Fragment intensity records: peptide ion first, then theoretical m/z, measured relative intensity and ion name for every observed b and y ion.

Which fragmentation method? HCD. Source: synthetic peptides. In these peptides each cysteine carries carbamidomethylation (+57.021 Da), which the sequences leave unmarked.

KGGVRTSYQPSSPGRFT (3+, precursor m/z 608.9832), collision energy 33
moz:120.066 RelativeIntensity:1.2 ann:y1+
moz:186.124 RelativeIntensity:1.7 ann:b2+
moz:243.145 RelativeIntensity:0.3 ann:b3+
moz:249.661 RelativeIntensity:0.3 ann:b5++
moz:267.134 RelativeIntensity:1.6 ann:y2+
moz:289.158 RelativeIntensity:13.1 ann:y5++
moz:300.185 RelativeIntensity:0.5 ann:b6++
moz:332.674 RelativeIntensity:2.7 ann:y6++
moz:342.214 RelativeIntensity:0.5 ann:b4+
moz:343.701 RelativeIntensity:2.2 ann:b7++
moz:423.235 RelativeIntensity:0.8 ann:y3+
moz:424.717 RelativeIntensity:26.0 ann:y8++
moz:425.233 RelativeIntensity:25.3 ann:b8++
moz:480.257 RelativeIntensity:12.7 ann:y4+
moz:489.262 RelativeIntensity:49.8 ann:b9++
moz:498.315 RelativeIntensity:1.2 ann:b5+
moz:537.788 RelativeIntensity:6.0 ann:b10++
moz:577.309 RelativeIntensity:48.2 ann:y5+
moz:581.304 RelativeIntensity:4.7 ann:b11++
moz:599.362 RelativeIntensity:0.7 ann:b6+
moz:624.820 RelativeIntensity:2.0 ann:b12++
moz:664.341 RelativeIntensity:31.9 ann:y6+
moz:686.394 RelativeIntensity:1.8 ann:b7+
moz:701.857 RelativeIntensity:0.4 ann:b14++
moz:742.368 RelativeIntensity:1.3 ann:y13++
moz:751.373 RelativeIntensity:31.2 ann:y7+
moz:791.902 RelativeIntensity:0.7 ann:y14++
moz:820.413 RelativeIntensity:8.0 ann:y15++
moz:848.426 RelativeIntensity:100.0 ann:y8+
moz:848.924 RelativeIntensity:49.5 ann:y16++
moz:976.485 RelativeIntensity:1.8 ann:y9+
moz:977.516 RelativeIntensity:24.1 ann:b9+

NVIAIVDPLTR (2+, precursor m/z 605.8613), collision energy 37
moz:175.119 RelativeIntensity:5.3 ann:y1+
moz:214.119 RelativeIntensity:33.6 ann:b2+
moz:276.167 RelativeIntensity:0.9 ann:y2+
moz:327.203 RelativeIntensity:14.2 ann:b3+
moz:389.251 RelativeIntensity:0.4 ann:y3+
moz:398.240 RelativeIntensity:6.6 ann:b4+
moz:486.303 RelativeIntensity:100.0 ann:y4+
moz:511.324 RelativeIntensity:0.5 ann:b5+
moz:601.330 RelativeIntensity:6.9 ann:y5+
moz:700.399 RelativeIntensity:13.0 ann:y6+
moz:813.483 RelativeIntensity:13.5 ann:y7+
moz:884.520 RelativeIntensity:29.4 ann:y8+
moz:997.604 RelativeIntensity:19.0 ann:y9+

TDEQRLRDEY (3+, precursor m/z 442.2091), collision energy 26
moz:182.081 RelativeIntensity:3.7 ann:y1+
moz:217.082 RelativeIntensity:6.6 ann:b2+
moz:315.646 RelativeIntensity:0.1 ann:b5++
moz:346.124 RelativeIntensity:0.4 ann:b3+
moz:426.222 RelativeIntensity:1.3 ann:y6++
moz:450.238 RelativeIntensity:0.5 ann:b7++
moz:490.251 RelativeIntensity:10.1 ann:y7++
moz:507.752 RelativeIntensity:2.4 ann:b8++
moz:554.773 RelativeIntensity:57.8 ann:y8++
moz:572.273 RelativeIntensity:7.2 ann:b9++
moz:582.252 RelativeIntensity:0.7 ann:y4+
moz:612.286 RelativeIntensity:100.0 ann:y9++
moz:695.336 RelativeIntensity:0.8 ann:y5+

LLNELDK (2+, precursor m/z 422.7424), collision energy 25
moz:147.113 RelativeIntensity:3.6 ann:y1+
moz:227.175 RelativeIntensity:16.7 ann:b2+
moz:262.140 RelativeIntensity:7.2 ann:y2+
moz:309.658 RelativeIntensity:0.2 ann:y5++
moz:341.218 RelativeIntensity:1.6 ann:b3+
moz:366.200 RelativeIntensity:1.3 ann:y6++
moz:375.224 RelativeIntensity:7.1 ann:y3+
moz:470.261 RelativeIntensity:1.6 ann:b4+
moz:504.266 RelativeIntensity:6.1 ann:y4+
moz:618.309 RelativeIntensity:100.0 ann:y5+
moz:698.372 RelativeIntensity:0.5 ann:b6+
moz:731.393 RelativeIntensity:45.4 ann:y6+

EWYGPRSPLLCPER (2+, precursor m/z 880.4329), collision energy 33
moz:175.119 RelativeIntensity:59.3 ann:y1+
moz:316.129 RelativeIntensity:26.5 ann:b2+
moz:401.214 RelativeIntensity:28.5 ann:y3+
moz:561.245 RelativeIntensity:24.6 ann:y4+
moz:612.830 RelativeIntensity:15.9 ann:y10++
moz:641.340 RelativeIntensity:14.9 ann:y11++
moz:674.329 RelativeIntensity:8.6 ann:y5+
moz:722.872 RelativeIntensity:10.6 ann:y12++
moz:789.368 RelativeIntensity:13.5 ann:b6+
moz:815.912 RelativeIntensity:100.0 ann:y13++
moz:876.400 RelativeIntensity:8.2 ann:b7+
moz:884.466 RelativeIntensity:42.3 ann:y7+
moz:971.498 RelativeIntensity:27.8 ann:y8+
moz:1086.537 RelativeIntensity:13.1 ann:b9+
moz:1199.621 RelativeIntensity:28.3 ann:b10+
moz:1359.651 RelativeIntensity:34.3 ann:b11+
moz:1585.747 RelativeIntensity:32.9 ann:b13+

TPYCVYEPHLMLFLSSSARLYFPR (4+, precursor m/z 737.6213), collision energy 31
moz:175.119 RelativeIntensity:26.7 ann:y1+
moz:199.108 RelativeIntensity:32.7 ann:b2+
moz:272.172 RelativeIntensity:23.8 ann:y2+
moz:348.197 RelativeIntensity:8.1 ann:y5++
moz:362.171 RelativeIntensity:10.4 ann:b3+
moz:522.202 RelativeIntensity:10.5 ann:b4+
moz:574.247 RelativeIntensity:30.5 ann:b9++
moz:592.315 RelativeIntensity:24.8 ann:y10++
moz:621.270 RelativeIntensity:7.3 ann:b5+
moz:630.790 RelativeIntensity:11.2 ann:b10++
moz:646.685 RelativeIntensity:16.9 ann:y16+++
moz:648.857 RelativeIntensity:14.3 ann:y11++
moz:679.036 RelativeIntensity:64.8 ann:y17+++
moz:696.310 RelativeIntensity:6.3 ann:b11++
moz:722.391 RelativeIntensity:46.4 ann:y12++
moz:776.405 RelativeIntensity:17.1 ann:y19+++
moz:778.933 RelativeIntensity:48.2 ann:y13++
moz:809.428 RelativeIntensity:12.6 ann:y20+++
moz:844.453 RelativeIntensity:100.0 ann:y14++
moz:851.489 RelativeIntensity:5.6 ann:y6+
moz:862.771 RelativeIntensity:17.6 ann:y21+++
moz:900.995 RelativeIntensity:68.5 ann:y15++
moz:913.376 RelativeIntensity:13.1 ann:b7+
moz:917.126 RelativeIntensity:14.3 ann:y22+++
moz:969.525 RelativeIntensity:14.2 ann:y16++
moz:1018.051 RelativeIntensity:63.1 ann:y17++
moz:1082.572 RelativeIntensity:15.5 ann:y18++
moz:1164.104 RelativeIntensity:19.7 ann:y19++
moz:1213.638 RelativeIntensity:10.8 ann:y20++

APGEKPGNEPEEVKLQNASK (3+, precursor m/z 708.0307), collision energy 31
moz:147.113 RelativeIntensity:18.9 ann:y1+
moz:169.097 RelativeIntensity:18.4 ann:b2+
moz:226.119 RelativeIntensity:13.5 ann:b3+
moz:234.145 RelativeIntensity:22.2 ann:y2+
moz:355.161 RelativeIntensity:30.5 ann:b4+
moz:394.735 RelativeIntensity:9.2 ann:y7++
moz:419.225 RelativeIntensity:10.7 ann:y4+
moz:444.269 RelativeIntensity:8.9 ann:y8++
moz:483.256 RelativeIntensity:23.2 ann:b5+
moz:508.790 RelativeIntensity:9.9 ann:y9++
moz:547.283 RelativeIntensity:9.5 ann:y5+
moz:553.759 RelativeIntensity:4.9 ann:b11++
moz:618.281 RelativeIntensity:17.9 ann:b12++
moz:621.838 RelativeIntensity:56.7 ann:y11++
moz:660.367 RelativeIntensity:44.5 ann:y6+
moz:771.892 RelativeIntensity:8.7 ann:y14++
moz:788.462 RelativeIntensity:33.6 ann:y7+
moz:820.418 RelativeIntensity:100.0 ann:y15++
moz:880.416 RelativeIntensity:32.2 ann:b9+
moz:884.465 RelativeIntensity:19.9 ann:y16++
moz:887.531 RelativeIntensity:17.2 ann:y8+
moz:909.455 RelativeIntensity:6.0 ann:b17++
moz:944.974 RelativeIntensity:6.7 ann:b18++
moz:948.987 RelativeIntensity:7.3 ann:y17++
moz:977.497 RelativeIntensity:29.0 ann:y18++
moz:1016.573 RelativeIntensity:8.3 ann:y9+
moz:1106.511 RelativeIntensity:6.0 ann:b11+
moz:1145.616 RelativeIntensity:7.8 ann:y10+
moz:1235.554 RelativeIntensity:9.9 ann:b12+
moz:1242.669 RelativeIntensity:21.4 ann:y11+
moz:1334.622 RelativeIntensity:7.3 ann:b13+